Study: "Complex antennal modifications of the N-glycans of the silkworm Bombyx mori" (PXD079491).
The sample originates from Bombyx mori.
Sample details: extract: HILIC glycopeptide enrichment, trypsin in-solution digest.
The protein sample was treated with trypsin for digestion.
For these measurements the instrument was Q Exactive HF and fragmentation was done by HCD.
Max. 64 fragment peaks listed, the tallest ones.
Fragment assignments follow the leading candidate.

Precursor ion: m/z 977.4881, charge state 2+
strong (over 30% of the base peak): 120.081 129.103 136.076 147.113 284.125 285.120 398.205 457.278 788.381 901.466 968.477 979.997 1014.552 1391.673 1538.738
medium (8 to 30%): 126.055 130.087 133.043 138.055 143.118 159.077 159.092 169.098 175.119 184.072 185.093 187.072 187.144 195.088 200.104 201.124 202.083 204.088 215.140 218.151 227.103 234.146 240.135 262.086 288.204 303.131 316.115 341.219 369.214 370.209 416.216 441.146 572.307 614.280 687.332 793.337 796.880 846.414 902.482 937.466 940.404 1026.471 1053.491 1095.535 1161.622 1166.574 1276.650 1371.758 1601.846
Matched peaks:
147.11: y1 +K
218.15: y2 +A
457.28: y5 +PAA
572.31: y6 +D
687.33: y7 +D
788.38: y8 +T
901.47: y9 +I
1014.55: y10 +L
1161.62: y11 +F
1276.65: y12 +D
1391.67: y13 +D
1538.74: y14 +F
202.08: b2 +(cam)-SG
303.13: b3 +T
416.22: b4 +I
793.34: b7 +FDD
940.40: b8 +F
1053.49: b9 +L
1166.57: b10 +I
129.10: y1-H2O
130.09: y1-NH3
201.12: y2-NH3
184.07: b2-H2O
285.12: b3-H2O
398.21: b4-H2O
968.48: parent-H2O++
159.08: int GT
169.10: int PA
187.14: int TI-CO
215.14: int TI
240.14: int PAA
284.13: int DPA
120.08: imm F
Leading candidate: (cam)-SGTIFDDFLITDDPAAAK
Probability: 0.70
Measured neutral mass: 1952.962 Da